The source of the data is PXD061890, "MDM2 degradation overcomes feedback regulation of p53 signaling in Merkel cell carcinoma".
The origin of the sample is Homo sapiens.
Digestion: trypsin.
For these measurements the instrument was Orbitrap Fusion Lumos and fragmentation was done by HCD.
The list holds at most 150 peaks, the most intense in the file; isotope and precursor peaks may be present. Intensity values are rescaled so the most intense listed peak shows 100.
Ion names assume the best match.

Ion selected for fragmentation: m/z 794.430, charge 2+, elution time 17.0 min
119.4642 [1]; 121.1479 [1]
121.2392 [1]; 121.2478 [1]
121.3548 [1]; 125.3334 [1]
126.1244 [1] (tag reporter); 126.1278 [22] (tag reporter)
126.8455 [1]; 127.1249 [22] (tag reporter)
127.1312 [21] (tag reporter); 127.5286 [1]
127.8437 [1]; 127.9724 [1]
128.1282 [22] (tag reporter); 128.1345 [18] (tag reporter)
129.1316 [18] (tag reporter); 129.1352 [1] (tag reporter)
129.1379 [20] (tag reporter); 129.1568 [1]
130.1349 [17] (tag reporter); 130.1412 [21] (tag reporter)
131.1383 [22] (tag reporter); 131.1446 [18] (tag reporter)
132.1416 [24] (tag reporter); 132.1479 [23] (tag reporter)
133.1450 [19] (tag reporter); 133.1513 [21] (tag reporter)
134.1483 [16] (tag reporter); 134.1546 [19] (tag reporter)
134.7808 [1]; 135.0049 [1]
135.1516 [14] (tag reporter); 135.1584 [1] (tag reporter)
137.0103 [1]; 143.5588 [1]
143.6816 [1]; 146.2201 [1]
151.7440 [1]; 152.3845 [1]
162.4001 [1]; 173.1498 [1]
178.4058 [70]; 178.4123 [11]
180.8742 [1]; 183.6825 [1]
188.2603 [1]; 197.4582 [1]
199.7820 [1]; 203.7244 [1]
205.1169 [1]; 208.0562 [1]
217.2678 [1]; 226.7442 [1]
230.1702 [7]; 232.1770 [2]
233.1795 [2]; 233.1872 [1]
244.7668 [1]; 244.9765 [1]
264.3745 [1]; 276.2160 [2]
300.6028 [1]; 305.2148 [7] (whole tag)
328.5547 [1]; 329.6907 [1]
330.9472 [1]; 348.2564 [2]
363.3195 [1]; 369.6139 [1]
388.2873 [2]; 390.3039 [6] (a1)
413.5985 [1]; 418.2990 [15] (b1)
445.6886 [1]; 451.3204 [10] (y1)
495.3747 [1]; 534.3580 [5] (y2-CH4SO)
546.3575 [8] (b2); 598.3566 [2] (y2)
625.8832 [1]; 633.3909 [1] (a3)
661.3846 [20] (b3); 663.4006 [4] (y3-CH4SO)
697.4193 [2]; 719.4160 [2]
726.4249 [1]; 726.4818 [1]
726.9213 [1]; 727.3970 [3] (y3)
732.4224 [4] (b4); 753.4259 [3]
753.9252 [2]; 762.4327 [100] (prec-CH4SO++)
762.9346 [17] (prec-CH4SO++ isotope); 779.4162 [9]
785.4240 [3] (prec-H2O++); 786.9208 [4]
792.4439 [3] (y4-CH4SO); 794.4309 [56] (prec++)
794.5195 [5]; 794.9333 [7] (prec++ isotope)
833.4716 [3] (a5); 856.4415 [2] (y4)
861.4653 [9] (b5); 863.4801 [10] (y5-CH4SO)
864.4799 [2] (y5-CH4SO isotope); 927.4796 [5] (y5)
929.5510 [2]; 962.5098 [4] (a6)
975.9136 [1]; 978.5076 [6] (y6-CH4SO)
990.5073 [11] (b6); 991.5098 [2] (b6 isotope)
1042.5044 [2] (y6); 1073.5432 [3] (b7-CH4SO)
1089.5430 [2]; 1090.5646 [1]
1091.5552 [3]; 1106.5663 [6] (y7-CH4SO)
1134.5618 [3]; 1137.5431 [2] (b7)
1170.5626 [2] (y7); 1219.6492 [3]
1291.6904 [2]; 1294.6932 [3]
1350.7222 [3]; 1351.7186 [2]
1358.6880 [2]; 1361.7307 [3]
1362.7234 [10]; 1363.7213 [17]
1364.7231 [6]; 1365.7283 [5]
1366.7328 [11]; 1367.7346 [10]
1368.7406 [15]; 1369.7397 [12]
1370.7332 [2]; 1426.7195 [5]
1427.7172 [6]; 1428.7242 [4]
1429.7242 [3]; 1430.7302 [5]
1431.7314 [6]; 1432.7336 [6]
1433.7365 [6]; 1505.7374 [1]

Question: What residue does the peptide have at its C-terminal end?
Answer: Lysine, i.e. K.

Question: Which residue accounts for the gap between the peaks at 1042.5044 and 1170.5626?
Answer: Gap of 128.0582 observed, consistent with residue mass 128.0586 for glutamine (Q).

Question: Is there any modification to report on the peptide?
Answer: Yes, modified as follows: a TMTpro tag on the N-terminus, oxidation on M7 and a TMTpro tag on K8.

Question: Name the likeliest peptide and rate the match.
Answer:
* [TMTpro]-LQDAEEM[Oxidation]K[TMTpro], probability 99%

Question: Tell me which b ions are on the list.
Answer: b1, b2, b3, b4, b5, b6 and b7.